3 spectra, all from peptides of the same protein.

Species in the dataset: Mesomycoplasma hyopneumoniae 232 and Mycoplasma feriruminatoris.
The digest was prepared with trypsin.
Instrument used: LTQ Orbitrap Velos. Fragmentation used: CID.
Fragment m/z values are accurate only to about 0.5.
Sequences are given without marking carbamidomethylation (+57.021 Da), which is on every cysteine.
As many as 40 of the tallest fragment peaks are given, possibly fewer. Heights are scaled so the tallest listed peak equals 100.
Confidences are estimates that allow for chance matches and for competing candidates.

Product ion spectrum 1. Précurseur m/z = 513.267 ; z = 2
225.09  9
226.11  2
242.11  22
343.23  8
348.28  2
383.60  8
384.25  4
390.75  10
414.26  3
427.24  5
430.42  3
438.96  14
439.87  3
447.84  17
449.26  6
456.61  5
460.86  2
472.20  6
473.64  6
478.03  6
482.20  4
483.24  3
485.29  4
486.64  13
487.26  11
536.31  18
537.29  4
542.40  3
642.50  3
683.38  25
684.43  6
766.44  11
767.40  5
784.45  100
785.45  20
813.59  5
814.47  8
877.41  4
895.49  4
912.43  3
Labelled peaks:
y_3 +SNK: 348.28
y_4 +T: 449.26
y_5 +S: 536.31
y_6 +F: 683.38
y_7 +T: 784.45
y_8 +Q: 912.43
b_2 +IQ: 242.11
b_3 +T: 343.23
y_7-H2O: 766.44
y_8-NH3: 895.49
y_8-H2O²⁺: 447.84
b_4-H2O: 472.20
b_2-NH3 or y_4²⁺: 225.09
y_5 M+1: 537.29
y_6 M+1: 684.43
y_7 M+1: 785.45
ID: IQTFSTSNK, probability 0.99

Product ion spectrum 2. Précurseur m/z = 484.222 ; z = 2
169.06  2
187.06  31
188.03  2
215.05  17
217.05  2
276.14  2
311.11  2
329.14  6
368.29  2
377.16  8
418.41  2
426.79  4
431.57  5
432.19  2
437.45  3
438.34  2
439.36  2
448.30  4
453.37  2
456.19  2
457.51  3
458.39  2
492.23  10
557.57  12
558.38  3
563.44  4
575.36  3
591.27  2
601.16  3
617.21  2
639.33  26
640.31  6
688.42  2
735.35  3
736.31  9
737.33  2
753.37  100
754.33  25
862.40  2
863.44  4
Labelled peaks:
y_2 +EK: 276.14
y_3 +T: 377.16
y_4 +D: 492.23
y_5 +F: 639.33
y_6 +N: 753.37
y_7²⁺ +V: 426.79
b_2 +DV: 215.05
b_3 +N: 329.14
b_5 +FD: 591.27
y_6-H2O: 735.35
y_6-NH3: 736.31
b_3-H2O: 311.11
a_2: 187.06
a_4: 448.30
y_5 M+1: 640.31
y_6-NH3 M+1: 737.33
y_6 M+1: 754.33
ID: DVNFDTEK, probability 0.99

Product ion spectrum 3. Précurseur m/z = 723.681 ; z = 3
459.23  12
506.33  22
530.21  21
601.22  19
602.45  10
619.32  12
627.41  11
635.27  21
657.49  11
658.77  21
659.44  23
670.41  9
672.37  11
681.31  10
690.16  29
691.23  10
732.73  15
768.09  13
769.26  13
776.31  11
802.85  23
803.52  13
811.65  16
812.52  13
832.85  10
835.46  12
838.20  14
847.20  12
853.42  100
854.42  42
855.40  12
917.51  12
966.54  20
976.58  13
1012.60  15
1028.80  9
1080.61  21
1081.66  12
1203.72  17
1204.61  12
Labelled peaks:
y_4: 506.33
y_5 +E: 635.27
y_7 +FA: 853.42
y_8 +I: 966.54
y_9 +N: 1080.61
y_12²⁺ +NAL: 690.16
y_15²⁺ +AAT: 811.65
y_16²⁺ +A: 847.20
b_6: 619.32
b_12: 1203.72
b_14²⁺ +IF: 732.73
b_15²⁺ +A: 768.09
y_7-H2O: 835.46
b_4-H2O: 459.23
b_7-H2O: 672.37
y_7 M+1: 854.42
y_9 M+1: 1081.66
b_12 M+1: 1204.61
ID: EAEFAAATNALNIFAETEEK, probability 0.99

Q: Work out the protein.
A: Ribonuclease III (rnc, Q600P3, Mesomycoplasma hyopneumoniae).

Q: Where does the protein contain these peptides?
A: DVNFDTEK (102-109), IQTFSTSNK (122-130), EAEFAAATNALNIFAETEEK (164-183).

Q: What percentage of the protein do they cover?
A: The coverage comes to 37 of 183 residues, or 20%.